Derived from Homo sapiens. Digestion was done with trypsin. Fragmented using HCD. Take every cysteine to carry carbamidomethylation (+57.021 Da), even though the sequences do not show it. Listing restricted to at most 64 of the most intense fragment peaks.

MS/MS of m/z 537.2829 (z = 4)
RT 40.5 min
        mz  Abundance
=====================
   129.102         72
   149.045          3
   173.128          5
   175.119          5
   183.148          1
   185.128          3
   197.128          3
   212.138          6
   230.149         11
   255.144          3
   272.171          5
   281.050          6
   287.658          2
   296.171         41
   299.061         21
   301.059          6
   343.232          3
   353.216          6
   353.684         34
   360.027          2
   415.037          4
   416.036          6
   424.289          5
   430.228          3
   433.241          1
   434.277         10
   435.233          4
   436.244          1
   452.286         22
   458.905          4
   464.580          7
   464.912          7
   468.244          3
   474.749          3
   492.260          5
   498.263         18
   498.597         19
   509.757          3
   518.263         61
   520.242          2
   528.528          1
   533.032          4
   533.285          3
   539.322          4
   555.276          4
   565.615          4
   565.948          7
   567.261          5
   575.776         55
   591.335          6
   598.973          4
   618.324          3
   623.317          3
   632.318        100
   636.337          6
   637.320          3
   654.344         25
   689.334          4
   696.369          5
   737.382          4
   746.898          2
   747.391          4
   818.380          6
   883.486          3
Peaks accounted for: 175.119 y1 +R | 272.171 y2 +P | 435.233 y3 +Y | 591.335 y4 +R | 296.171 y4^2+ | 353.684 y5^2+ +D | 474.749 y7^2+ +IE | 518.263 y8^2+ +S | 575.776 y9^2+ +D | 632.318 y10^2+ +I | 696.369 y11^2+ +K | 464.580 y11^3+ | 498.263 y12^3+ +T | 565.615 y14^3+ +SD | 353.216 b3 +(-17.03)-QLK | 452.286 b4 +V | 539.322 b5 +S | 654.344 b6 +D | 883.486 b8 +TK | 255.144 y2-17 | 287.658 y4-17^2+ | 689.334 y5-17 | 818.380 y6-17 | 567.261 y9-17^2+ | 623.317 y10-18^2+ | 434.277 b4-18 | 636.337 b6-18 | 637.320 b6-17 | 737.382 b7-18 | 433.241 b8-18^2+ | 197.128 a2 | 424.289 a4 | 533.032 parent-17^4+ | 212.138 internal-TK-18 | 230.149 internal-TK | 343.232 internal-TKI | 430.228 internal-KVSD | 464.912 y11^3+ M+1 | 498.597 y12^3+ M+1 | 533.285 parent-17^4+ M+1 | 565.948 y14^3+ M+1
Best hit: (-17.03)-QLKVSDTKIDSIEDRYPR - high, 99%
Formula: C93H152N26O32
Calculated monoisotopic mass: 2145.1066 Da
Precursor error: -1.9 ppm
Share of listed intensity explained: 76%
Bonds covered: 14 of 17
Protein: FAS-associated death domain protein (FADD, Q13158)
Residues whose order the peaks leave open: Q1-K3, I12-E13